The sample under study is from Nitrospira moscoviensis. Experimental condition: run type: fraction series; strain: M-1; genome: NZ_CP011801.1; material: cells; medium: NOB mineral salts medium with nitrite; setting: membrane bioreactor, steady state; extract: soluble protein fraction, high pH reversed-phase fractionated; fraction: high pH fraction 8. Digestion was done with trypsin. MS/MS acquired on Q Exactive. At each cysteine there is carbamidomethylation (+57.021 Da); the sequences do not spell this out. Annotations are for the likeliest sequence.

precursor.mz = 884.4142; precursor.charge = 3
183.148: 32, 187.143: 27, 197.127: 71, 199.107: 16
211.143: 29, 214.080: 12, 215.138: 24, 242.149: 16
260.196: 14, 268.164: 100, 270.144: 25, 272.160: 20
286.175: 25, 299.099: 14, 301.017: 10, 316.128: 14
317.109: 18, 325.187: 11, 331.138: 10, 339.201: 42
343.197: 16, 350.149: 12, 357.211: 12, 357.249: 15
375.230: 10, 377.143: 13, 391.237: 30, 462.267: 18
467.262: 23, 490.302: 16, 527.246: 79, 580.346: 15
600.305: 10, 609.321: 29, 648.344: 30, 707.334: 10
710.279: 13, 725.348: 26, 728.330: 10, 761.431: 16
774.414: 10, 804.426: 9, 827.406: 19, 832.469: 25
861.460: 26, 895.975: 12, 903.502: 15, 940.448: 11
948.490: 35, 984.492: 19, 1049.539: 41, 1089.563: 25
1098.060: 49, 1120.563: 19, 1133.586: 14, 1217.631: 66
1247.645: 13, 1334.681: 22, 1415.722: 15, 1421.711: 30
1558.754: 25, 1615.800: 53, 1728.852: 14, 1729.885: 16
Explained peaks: y2 +IK at 260.196; y3 +M at 391.237; y4 +V at 490.302; y6 +WQ at 804.426; y7 +G at 861.460; y8 +S at 948.490; y9 +T at 1049.539; y10 +A at 1120.563; y11 +P at 1217.631; y11^2 at 609.321; y13 +PT at 1415.722; b6 at 710.279; y11-18^2 at 600.305; b3-18 at 214.080; b4-18 at 377.143; internal PLG at 268.164; internal TPA at 270.144; internal GSGD at 317.109; internal SGW at 331.138; internal PLGSGD at 527.246
Peptide call: GSSYWEPLGSGDPTPATSGWQVMIK (confidence 90%)
PTMs: none; Elemental formula: C119H175N29O38S; Monoisotopic mass: 2650.2374 Da; Precursor error: -6.2 ppm; Explained intensity: 38%; Cleavages seen: 11 of 24; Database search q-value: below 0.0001; Order not fixed by the main ion series: G1-E6, P7-D12, P13-T14, W20-Q21, I24-K25